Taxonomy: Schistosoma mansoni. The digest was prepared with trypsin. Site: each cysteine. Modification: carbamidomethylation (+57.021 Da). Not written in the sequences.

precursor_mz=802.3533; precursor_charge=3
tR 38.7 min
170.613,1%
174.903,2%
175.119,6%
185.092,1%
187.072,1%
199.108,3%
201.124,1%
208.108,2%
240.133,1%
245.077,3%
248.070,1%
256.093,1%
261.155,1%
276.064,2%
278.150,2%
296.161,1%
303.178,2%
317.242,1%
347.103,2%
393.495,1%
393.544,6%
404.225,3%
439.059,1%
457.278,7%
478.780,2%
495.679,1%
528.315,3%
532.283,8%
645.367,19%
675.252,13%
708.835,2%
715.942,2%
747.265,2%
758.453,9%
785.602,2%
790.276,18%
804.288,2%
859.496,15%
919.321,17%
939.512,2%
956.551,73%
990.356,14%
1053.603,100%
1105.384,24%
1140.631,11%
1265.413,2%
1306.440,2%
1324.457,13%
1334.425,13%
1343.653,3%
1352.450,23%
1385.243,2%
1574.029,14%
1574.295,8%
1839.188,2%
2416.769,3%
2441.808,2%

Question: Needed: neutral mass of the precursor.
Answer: 2404.038 Da. Working: subtract the proton mass 1.00728 from the m/z, then multiply by 3.

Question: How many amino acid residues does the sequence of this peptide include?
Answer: Residues: 21.

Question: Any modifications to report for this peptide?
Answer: No modifications to list.

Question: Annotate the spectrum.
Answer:
m/z 175.119: y1+ +R
m/z 303.178: y2+ +Q
m/z 404.225: y3+ +T
m/z 532.283: y4+ +Q
m/z 645.367: y5+ +I
m/z 758.453: y6+ +I
m/z 859.496: y7+ +T
m/z 956.551: y8+ +P
m/z 478.780: y8++
m/z 1053.603: y9+ +P
m/z 1140.631: y10+ +S
m/z 276.064: b2+ +DC
m/z 675.252: b6+
m/z 790.276: b7+ +D
m/z 919.321: b8+ +E
m/z 990.356: b9+ +A
m/z 495.679: b9++
m/z 1105.384: b10+ +D
m/z 1265.413: b11+ +C
m/z 1352.450: b12+ +S
m/z 1334.425: b12-H2O+
m/z 248.070: a2+
m/z 1324.457: a12+
m/z 185.092: int. SP
m/z 187.072: int. GE
m/z 199.108: int. PT
m/z 245.077: int. ED
m/z 278.150: int. PPT-H2O
m/z 296.161: int. PPT
m/z 347.103: int. ADC

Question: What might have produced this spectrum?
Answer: DCRGGEDEADCSPPTIIQTQR
Est. probability: 99%
Competing matches: none